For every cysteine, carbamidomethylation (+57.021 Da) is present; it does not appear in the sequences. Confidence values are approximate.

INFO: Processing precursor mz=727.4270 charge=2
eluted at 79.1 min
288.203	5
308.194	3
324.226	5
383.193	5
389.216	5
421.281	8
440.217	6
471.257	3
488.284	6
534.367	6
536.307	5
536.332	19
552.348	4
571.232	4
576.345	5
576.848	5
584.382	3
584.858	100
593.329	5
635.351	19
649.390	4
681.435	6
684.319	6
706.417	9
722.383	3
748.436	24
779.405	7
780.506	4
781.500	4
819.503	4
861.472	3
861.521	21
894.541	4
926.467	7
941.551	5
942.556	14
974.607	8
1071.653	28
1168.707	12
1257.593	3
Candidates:
* GIDPPIIIFVNQK, 99%
Elemental formula: C69H112N16O18; Calculated mass: 1452.8341 Da; Mass error: +3.7 ppm; Explained intensity: 77%; Bonds covered: 8 of 12; Precursor neutral mass: 1452.839 Da
Peak identities:
288.203	5 "?"
308.194	3 "?"
324.226	5 "internal-PII"
383.193	5 "b4+"
389.216	5 "y3+"
421.281	8 "internal-PPII"
440.217	6 "?"
471.257	3 "y4-NH3+"
488.284	6 "y4+"
534.367	6 "internal-PPIII"
536.307	5 "?"
536.332	19 "y9++"
552.348	4 "?"
571.232	4 "?"
576.345	5 "y10-NH3++"
576.848	5 "y10-NH3++ isotope"
584.382	3 "internal-PIIIF"
584.858	100 "y10++"
593.329	5 "b6+"
635.351	19 "y5+"
649.390	4 "?"
681.435	6 "internal-PPIIIF"
684.319	6 "?"
706.417	9 "b7+"
722.383	3 "?"
748.436	24 "y6+"
779.405	7 "?"
780.506	4 "?"
781.500	4 "?"
819.503	4 "b8+"
861.472	3 "?"
861.521	21 "y7+"
894.541	4 "?"
926.467	7 "?"
941.551	5 "?"
942.556	14 "?"
974.607	8 "y8+"
1071.653	28 "y9+"
1168.707	12 "y10+"
1257.593	3 "?"

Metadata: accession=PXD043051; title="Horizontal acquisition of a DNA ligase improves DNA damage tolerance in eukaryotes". This one is from Adineta vaga. Sample conditions: material: whole animal soluble protein extract. For digestion, trypsin was used. Analysis was carried out on timsTOF Pro.